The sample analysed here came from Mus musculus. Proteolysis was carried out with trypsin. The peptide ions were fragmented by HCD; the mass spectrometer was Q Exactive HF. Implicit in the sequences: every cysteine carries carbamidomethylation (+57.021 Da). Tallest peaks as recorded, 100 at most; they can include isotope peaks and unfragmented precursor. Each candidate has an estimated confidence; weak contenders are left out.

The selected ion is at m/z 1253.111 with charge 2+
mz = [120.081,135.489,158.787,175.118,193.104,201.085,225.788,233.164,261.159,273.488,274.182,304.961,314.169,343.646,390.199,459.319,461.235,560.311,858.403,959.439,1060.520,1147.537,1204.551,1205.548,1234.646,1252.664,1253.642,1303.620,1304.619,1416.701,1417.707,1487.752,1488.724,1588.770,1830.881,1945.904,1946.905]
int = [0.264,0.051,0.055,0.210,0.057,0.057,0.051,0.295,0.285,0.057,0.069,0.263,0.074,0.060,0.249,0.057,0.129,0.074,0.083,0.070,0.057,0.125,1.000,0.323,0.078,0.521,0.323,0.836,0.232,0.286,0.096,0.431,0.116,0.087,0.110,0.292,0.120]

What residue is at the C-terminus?
Arginine [R].

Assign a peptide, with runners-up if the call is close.
FLEAVDQNTAIVGSTTGSNYYVR
P(correct): 99%

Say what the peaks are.
120.081 -> imm F; 175.118 -> y_1; 201.085 -> int. EA; 233.164 -> a_2; 261.159 -> b_2; 274.182 -> y_2; 314.169 -> int. LEA; 390.199 -> b_3; 461.235 -> b_4; 560.311 -> b_5; 858.403 -> y_7; 959.439 -> y_8; 1060.520 -> y_9; 1147.537 -> y_10; 1204.551 -> y_11; 1205.548 -> y_11 iso1; 1303.620 -> y_12; 1304.619 -> y_12 iso1; 1416.701 -> y_13; 1417.707 -> y_13 iso1; 1487.752 -> y_14; 1588.770 -> y_15; 1830.881 -> y_17; 1945.904 -> y_18; 1946.905 -> y_18 iso1